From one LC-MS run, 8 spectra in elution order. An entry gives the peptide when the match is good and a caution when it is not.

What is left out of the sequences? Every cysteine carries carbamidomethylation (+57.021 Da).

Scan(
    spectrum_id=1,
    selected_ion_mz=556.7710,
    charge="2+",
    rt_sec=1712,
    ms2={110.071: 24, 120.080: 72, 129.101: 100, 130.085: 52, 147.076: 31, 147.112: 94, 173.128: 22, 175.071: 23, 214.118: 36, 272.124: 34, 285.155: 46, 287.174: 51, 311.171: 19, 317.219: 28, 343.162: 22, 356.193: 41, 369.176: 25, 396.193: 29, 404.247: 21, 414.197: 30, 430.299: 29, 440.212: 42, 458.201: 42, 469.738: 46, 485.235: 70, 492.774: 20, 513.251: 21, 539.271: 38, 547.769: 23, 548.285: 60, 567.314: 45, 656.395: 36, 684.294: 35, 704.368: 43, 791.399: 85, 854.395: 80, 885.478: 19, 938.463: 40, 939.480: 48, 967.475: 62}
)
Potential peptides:
- SSFSHYSGLK: firm, 99%
Modified residues: none | Cleavages seen: 8 of 9 | Precursor neutral mass: 1111.527 Da | Stretches of unproven order: G8-L9
Peak assignments: imm H 110.07 | imm F 120.08 | y1-H2O 129.10 | y1-NH3 130.09 | a2 147.08 | y1 147.11 | b2 175.07 | y3 317.22 | y4 404.25 | y8^2+ 469.74 | y9^2+ 513.25 | p-H2O^2+ 547.77 | y5 567.31 | y6 704.37 | y7 791.40 | y8 938.46

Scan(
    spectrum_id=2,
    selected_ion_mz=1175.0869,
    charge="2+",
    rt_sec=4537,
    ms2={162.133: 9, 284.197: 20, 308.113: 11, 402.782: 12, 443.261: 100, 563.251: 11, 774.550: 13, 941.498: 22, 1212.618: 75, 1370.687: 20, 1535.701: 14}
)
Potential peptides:
- VIAVNDYGFGTPSSPSQSVPAQK: tentative, 60%
- none of these: tentative, 40%
Precursor neutral mass: 2348.159 Da
Peak assignments: b3 284.20 | y4 443.26 | y9 941.50 | y12 1212.62 | y14 1370.69

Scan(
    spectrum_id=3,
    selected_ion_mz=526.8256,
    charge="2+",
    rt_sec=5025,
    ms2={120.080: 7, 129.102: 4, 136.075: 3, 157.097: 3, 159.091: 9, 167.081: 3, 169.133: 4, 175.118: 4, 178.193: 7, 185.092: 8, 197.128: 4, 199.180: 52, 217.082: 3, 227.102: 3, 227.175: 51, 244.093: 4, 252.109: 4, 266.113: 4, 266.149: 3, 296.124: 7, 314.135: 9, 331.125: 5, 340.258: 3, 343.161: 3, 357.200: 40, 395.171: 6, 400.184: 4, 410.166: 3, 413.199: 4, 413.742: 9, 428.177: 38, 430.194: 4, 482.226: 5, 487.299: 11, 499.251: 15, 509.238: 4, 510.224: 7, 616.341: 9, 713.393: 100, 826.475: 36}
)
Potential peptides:
- LILPELQAR: firm, 99%
Modified residues: none | Cleavages seen: 5 of 8 | Precursor neutral mass: 1051.637 Da | Stretches of unproven order: L6-A8
Peak assignments: y1 175.12 | a2 199.18 | internal PE 227.10 | b2 227.18 | b3 340.26 | y6^2+ 357.20 | y7^2+ 413.74 | y4 487.30 | y5 616.34 | y6 713.39 | y7 826.48

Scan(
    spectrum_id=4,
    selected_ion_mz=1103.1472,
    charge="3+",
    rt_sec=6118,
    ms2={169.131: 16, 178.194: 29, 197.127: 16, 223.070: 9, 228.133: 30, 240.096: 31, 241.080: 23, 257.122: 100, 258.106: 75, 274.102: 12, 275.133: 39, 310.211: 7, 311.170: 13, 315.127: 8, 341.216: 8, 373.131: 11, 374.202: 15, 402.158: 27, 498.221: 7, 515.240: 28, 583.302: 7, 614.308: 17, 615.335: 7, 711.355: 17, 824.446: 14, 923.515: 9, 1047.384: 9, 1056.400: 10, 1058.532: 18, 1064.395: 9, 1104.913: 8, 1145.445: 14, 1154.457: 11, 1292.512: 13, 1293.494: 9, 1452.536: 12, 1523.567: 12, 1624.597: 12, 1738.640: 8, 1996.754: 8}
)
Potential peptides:
- GNSYQMMDHLDCATNEENPVISGEQIVQQ: good, 90%
Modified residues: only the fixed ones | Cleavages seen: 10 of 28 | Precursor neutral mass: 3306.420 Da | Stretches of unproven order: G1-H9, L10-D11, N18-E24, Q25-I26
Peak assignments: y2-H2O 257.12 | y2-NH3 258.11 | internal SGE 274.10 | y2 275.13 | internal PVI 310.21 | internal NPV 311.17 | internal GEQ 315.13 | internal QIV 341.22 | internal NEE 373.13 | y3 374.20 | internal SGEQ 402.16 | internal PVISGE 583.30 | y5 615.34 | b9-NH3 1047.38 | b9 1064.40 | b20-NH3^2+ 1145.45 | b11 1292.51 | b12 1452.54 | b13 1523.57 | b14 1624.60 | b15 1738.64 | b17 1996.75

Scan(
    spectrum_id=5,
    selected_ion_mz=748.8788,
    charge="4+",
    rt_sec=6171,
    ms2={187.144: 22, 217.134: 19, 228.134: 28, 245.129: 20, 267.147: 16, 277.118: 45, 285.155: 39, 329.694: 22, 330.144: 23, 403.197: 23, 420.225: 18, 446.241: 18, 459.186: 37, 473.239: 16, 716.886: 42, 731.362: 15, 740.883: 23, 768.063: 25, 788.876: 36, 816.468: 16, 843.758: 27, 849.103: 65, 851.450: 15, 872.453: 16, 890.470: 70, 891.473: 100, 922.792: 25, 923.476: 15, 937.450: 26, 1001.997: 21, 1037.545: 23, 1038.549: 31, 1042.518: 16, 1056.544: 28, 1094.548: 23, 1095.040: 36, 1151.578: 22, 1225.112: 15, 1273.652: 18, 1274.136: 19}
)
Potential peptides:
- LNGYPFLDAKEEFTHTTLAADVMRPR: tentative, 60%
- none of these: tentative, 40%
Precursor neutral mass: 2991.486 Da
Peak assignments: b2 228.13 | b3-H2O 267.15 | b3 285.16 | y5^2+ 329.69 | internal PFLD 473.24 | y22^3+ 849.10 | y16^2+ 937.45 | y19^2+ 1094.55 | y19^2+ isotope 1095.04

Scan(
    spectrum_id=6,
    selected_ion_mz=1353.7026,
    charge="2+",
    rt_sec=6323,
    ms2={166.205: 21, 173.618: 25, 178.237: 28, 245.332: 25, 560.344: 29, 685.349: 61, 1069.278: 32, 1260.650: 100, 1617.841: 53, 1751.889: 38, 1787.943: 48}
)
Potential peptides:
- SLQENIAYGLTQKPTMEEITAAAVK: tentative, 60%
- none of these: tentative, 40%
Precursor neutral mass: 2705.391 Da
Peak assignments: y6 560.34 | b6 685.35 | y12 1260.65 | y15 1617.84 | y17 1787.94

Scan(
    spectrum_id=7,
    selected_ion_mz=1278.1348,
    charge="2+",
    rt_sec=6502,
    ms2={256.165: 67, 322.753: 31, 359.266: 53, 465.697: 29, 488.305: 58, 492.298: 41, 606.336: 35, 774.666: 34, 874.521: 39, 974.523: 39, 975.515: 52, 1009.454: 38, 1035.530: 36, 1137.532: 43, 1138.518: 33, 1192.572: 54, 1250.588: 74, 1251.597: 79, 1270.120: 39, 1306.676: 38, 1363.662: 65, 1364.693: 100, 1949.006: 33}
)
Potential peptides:
- AAIVHNVDSDDLISMGSNDIEVLK: good, 90%
Modified residues: none | Cleavages seen: 9 of 23 | Precursor neutral mass: 2554.255 Da | Stretches of unproven order: A1-I3, V4-H5, V7-D11, S14-M15, G16-I20, V22-K24
Peak assignments: b3 256.17 | y3 359.27 | y4 488.31 | b5 492.30 | b6 606.34 | y9 974.52 | b11 1137.53 | y11 1192.57 | b12 1250.59 | b12 isotope 1251.60 | b13 1363.66

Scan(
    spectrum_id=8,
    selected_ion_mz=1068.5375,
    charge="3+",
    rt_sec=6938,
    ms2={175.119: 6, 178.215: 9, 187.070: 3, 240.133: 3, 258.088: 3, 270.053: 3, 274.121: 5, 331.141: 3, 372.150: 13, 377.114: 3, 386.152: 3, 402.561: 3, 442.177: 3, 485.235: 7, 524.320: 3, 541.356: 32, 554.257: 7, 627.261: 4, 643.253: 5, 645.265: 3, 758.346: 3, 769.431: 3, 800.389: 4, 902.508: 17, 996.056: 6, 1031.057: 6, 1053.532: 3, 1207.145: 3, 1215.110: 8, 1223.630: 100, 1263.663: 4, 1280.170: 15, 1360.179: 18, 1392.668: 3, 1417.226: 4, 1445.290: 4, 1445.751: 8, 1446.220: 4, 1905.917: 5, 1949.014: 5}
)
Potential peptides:
- DAQGLCIPCQAGEPGLLVGQINQQDPLRR: good, 90%
Modified residues: only the fixed ones | Cleavages seen: 9 of 28 | Precursor neutral mass: 3202.591 Da | Stretches of unproven order: D1-A2, Q3-G4, P8-Q10, A11-E13, P14-D25, P26-R28
Peak assignments: y1 175.12 | b2 187.07 | internal PC 258.09 | internal LC 274.12 | internal GLC 331.14 | b4 372.15 | b5 485.24 | y4 541.36 | b6-H2O 627.26 | b6 645.27 | b7 758.35 | y16^2+ 902.51 | y19^2+ 1031.06 | y22-NH3^2+ 1215.11 | y22^2+ 1223.63 | y23^2+ 1280.17 | y24^2+ 1360.18

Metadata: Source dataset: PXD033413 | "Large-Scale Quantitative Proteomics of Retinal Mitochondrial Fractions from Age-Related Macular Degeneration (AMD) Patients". The sample is from Homo sapiens. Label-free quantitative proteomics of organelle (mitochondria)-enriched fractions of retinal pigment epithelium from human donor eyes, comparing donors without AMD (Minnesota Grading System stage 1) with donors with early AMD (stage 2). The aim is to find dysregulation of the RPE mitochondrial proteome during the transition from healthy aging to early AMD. Sample details: material: retinal pigment epithelium, organelle-enriched fraction; clinical group: no AMD (Minnesota Grading System stage 1). Protease: trypsin. Instrument used: Orbitrap Fusion Lumos.